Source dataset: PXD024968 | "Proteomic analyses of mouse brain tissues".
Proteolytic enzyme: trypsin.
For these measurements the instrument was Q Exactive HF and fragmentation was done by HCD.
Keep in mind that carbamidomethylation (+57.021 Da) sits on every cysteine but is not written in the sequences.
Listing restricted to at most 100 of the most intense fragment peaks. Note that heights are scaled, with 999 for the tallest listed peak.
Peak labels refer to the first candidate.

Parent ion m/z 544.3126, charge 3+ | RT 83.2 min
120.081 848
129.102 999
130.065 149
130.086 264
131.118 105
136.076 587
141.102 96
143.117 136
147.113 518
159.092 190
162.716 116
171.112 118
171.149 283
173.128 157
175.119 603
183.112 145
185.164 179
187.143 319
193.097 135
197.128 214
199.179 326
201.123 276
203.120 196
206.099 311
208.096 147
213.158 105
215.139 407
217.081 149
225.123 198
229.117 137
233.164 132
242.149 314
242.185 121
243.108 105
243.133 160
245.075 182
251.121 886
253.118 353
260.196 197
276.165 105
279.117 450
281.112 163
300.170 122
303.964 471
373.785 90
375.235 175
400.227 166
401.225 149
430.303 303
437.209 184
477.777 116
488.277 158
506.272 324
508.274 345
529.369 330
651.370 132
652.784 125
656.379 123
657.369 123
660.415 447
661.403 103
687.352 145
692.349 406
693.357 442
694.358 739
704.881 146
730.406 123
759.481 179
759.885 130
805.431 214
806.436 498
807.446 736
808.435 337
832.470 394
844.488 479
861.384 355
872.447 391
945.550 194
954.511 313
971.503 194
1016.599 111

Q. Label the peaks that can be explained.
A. 147.113: y1, 260.196: y2, 187.143: y3²⁺, 430.303: y4, 529.369: y5, 660.415: y6, 759.481: y7, 488.277: y9²⁺, 242.185: b2, 656.379: b5, 872.447: b7, 971.503: b8, 129.102: y1-H2O, 130.086: y1-NH3, 159.092: W immonium

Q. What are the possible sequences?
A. KLWDISEVMVGILK (99%)

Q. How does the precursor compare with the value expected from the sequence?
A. Referenced to the computed m/z of 544.3127, the error is -0.3 ppm.